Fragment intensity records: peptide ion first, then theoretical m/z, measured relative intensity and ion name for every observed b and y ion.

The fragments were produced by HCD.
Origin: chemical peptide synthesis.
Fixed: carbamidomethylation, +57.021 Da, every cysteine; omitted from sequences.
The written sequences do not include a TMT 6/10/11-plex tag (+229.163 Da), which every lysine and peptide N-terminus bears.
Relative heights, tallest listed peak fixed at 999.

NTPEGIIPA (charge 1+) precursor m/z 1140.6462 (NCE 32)
    187.1077 Th, 40 = y2+
    300.1918 Th, 20 = y3+
    344.2131 Th, 200 = b1+
    445.2608 Th, 490 = b2+
    671.3562 Th, 190 = b4+
    696.3926 Th, 30 = y7+
    728.3776 Th, 460 = b5+
    797.4404 Th, 40 = y8+
    841.4617 Th, 999 = b6+
    954.5458 Th, 689 = b7+

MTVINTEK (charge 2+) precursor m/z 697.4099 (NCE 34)
    361.2107 Th, 719 = b1+
    376.2757 Th, 999 = y1+
    462.2584 Th, 769 = b2+
    505.3183 Th, 300 = y2+
    517.3082 Th, 100 = y7++
    561.3268 Th, 869 = b3+
    606.3660 Th, 370 = y3+
    674.4108 Th, 649 = b4+
    720.4089 Th, 749 = y4+
    788.4538 Th, 320 = b5+
    833.4930 Th, 679 = y5+
    889.5015 Th, 140 = b6+
    932.5614 Th, 250 = y6+
    1018.5441 Th, 190 = b7+
    1033.6091 Th, 410 = y7+

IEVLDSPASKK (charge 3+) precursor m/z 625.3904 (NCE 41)
    343.2543 Th, 380 = b1+
    367.2704 Th, 30 = y2++
    376.2757 Th, 320 = y1+
    410.7865 Th, 120 = y3++
    446.3050 Th, 30 = y4++
    472.2969 Th, 739 = b2+
    494.8314 Th, 370 = y5++
    538.3474 Th, 999 = y6++
    571.3653 Th, 430 = b3+
    595.8609 Th, 120 = y7++
    652.4030 Th, 180 = y8++
    684.4493 Th, 190 = b4+
    701.9371 Th, 100 = y9++
    733.5336 Th, 60 = y2+
    749.9477 Th, 40 = b10++
    766.4584 Th, 200 = y10++
    799.4763 Th, 799 = b5+
    820.5657 Th, 130 = y3+
    886.5083 Th, 200 = b6+
    891.6028 Th, 90 = y4+
    983.5611 Th, 20 = b7+
    988.6555 Th, 230 = y5+
    1054.5981 Th, 40 = b8+
    1075.6876 Th, 140 = y6+
    1141.6302 Th, 30 = b9+
    1190.7145 Th, 140 = y7+
    1303.7986 Th, 70 = y8+